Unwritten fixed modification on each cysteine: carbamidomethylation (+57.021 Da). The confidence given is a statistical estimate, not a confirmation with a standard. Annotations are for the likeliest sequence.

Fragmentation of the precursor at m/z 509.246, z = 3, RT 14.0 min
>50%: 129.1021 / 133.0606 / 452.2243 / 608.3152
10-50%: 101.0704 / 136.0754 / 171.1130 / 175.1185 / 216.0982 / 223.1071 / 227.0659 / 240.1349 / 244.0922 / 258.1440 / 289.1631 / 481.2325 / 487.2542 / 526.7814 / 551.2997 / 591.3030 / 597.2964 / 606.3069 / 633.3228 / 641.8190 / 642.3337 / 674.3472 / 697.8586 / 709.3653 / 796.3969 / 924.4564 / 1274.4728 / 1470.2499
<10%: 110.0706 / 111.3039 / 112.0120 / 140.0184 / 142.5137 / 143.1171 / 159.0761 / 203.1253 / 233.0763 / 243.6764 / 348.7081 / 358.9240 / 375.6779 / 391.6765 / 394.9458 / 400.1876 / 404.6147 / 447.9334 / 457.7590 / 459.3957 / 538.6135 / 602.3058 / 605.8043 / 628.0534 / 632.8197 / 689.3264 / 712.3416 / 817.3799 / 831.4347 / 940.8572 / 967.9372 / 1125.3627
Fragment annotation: 101.0704: Imm-Q, 136.0754: Imm-Y, 159.0761: int. TG, 175.1185: y1, 216.0982: a2, 227.0659: b2-NH3, 240.1349: int. EK-H2O, 244.0922: b2, 258.1440: int. EK, 289.1631: y2, 400.1876: b7-H2O 2+, 452.2243: y3, 487.2542: int. QTEK, 526.7814: y9 2+, 551.2997: y4, 591.3030: y10 2+, 608.3152: y5, 632.8197: y11-H2O 2+, 641.8190: y11 2+, 709.3653: y6, 796.3969: y7, 817.3799: b7, 924.4564: y8
Proposed sequence: N(deam)QTEKQSTGVYNR
P(correct): 0.70
Could also be: NQ(deam)TEKQSTGVYNR, probability 0.25
These differ only in where the modification sits.
From protein: Leiomodin-1 (LMOD1, P29536)
Species: Homo sapiens
Observed mass: 1524.716 Da

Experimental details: Derived from Homo sapiens. The proteins underwent trypsin digestion. Fragmentation method: HCD.